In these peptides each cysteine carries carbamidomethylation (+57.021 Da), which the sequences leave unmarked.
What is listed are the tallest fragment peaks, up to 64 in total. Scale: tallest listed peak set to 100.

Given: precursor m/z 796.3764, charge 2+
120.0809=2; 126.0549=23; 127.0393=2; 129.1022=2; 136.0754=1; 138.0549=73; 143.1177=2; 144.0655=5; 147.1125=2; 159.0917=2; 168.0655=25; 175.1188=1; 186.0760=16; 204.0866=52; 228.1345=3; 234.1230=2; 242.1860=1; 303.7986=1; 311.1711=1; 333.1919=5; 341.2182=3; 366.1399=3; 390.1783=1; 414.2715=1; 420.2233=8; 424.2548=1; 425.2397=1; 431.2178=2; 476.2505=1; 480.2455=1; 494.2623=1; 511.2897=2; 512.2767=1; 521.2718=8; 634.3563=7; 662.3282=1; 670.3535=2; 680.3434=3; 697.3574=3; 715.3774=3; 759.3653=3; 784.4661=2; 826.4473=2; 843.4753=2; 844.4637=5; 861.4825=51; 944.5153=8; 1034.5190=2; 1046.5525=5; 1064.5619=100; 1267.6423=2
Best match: LN(+730.26)LTSWK
How sure: 0.90
Elemental formula: C68H110N12O31 | Mass error: -1.1 ppm | Backbone bonds with an ion: 5 of 6 | Protein: Myeloperoxidase (Mpo, P11247) | Protein's organism: Mus musculus
Interpreted peaks: Y1 1064.5619; oxonium HexNAc fragment 138.0549; oxonium HexNAc 204.0866; Y0 861.4825; oxonium HexNAc-2H2O 168.0655; oxonium HexNAc-H2O 186.0760; y4 521.2718; y3 420.2233; y5 634.3563; y2 333.1919; oxonium HexNAc fragment 144.0655; b3 341.2182; b6 715.3774; oxonium HexHexNAc 366.1399; b2 228.1345; y1-H2O 129.1022; imm(W) 159.0917; Y2 1267.6423; b5-H2O 511.2897; y1 147.1125; b4-H2O 424.2548; b4-NH3 425.2397; b5-NH3 512.2767

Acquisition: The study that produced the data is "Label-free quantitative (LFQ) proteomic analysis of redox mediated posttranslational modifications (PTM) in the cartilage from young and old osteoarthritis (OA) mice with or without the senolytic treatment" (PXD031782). Derived from Mus musculus. Recorded for this sample: strain: C57BL/6; material: knee joint cartilage; health: osteoarthritis (anterior cruciate ligament transection). The digest was prepared with trypsin. Measurements were performed with Q Exactive HF as the instrument.